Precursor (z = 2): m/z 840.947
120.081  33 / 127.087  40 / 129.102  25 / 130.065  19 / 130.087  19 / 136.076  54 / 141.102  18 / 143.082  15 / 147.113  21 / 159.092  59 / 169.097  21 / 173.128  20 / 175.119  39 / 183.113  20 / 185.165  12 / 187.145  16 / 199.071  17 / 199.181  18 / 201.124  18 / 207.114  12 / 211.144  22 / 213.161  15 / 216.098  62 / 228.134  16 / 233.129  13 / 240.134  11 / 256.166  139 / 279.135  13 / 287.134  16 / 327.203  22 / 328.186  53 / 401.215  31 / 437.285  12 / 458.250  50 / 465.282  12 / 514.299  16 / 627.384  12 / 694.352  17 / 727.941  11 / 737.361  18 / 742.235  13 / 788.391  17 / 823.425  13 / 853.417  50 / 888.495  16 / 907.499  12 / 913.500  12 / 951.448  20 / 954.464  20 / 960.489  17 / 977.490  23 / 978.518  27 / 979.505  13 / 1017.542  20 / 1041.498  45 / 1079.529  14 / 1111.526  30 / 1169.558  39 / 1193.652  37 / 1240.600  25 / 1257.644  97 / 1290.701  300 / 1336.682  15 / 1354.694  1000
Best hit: AALAPPSNLM(+15.99)QLPWR [good]
Monoisotopic mass: 1679.8817 Da; Bonds covered: 6 of 14; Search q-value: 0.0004; Taxon: Pseudomonas aeruginosa; Stretches of unproven order: P6-L12, P13-W14
Fragment assignments: 141.102 AP-CO internal; 143.082 b2; 159.092 immonium W; 169.097 AP internal; 175.119 y1; 211.144 LP internal; 228.134 NL internal; 256.166 b3; 327.203 b4; 458.250 y3; 1193.652 y10-CH4SO; 1257.644 y10; 1290.701 y11-CH4SO; 1336.682 y11-H2O; 1354.694 y11

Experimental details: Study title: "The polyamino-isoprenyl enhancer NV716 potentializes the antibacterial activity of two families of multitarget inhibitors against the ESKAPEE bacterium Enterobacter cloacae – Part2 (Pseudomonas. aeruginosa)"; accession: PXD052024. The biological source of the sample is Pseudomonas aeruginosa BWHPSA046. Sample conditions: strain: PAO1; material: total cell lysate; extract: streptavidin enrichment of desthiobiotin-clicked proteins. Proteins were subjected to digestion with trypsin. These spectra were measured on Q Exactive Plus. Charge deconvolution was applied to those fragments whose charge was readable.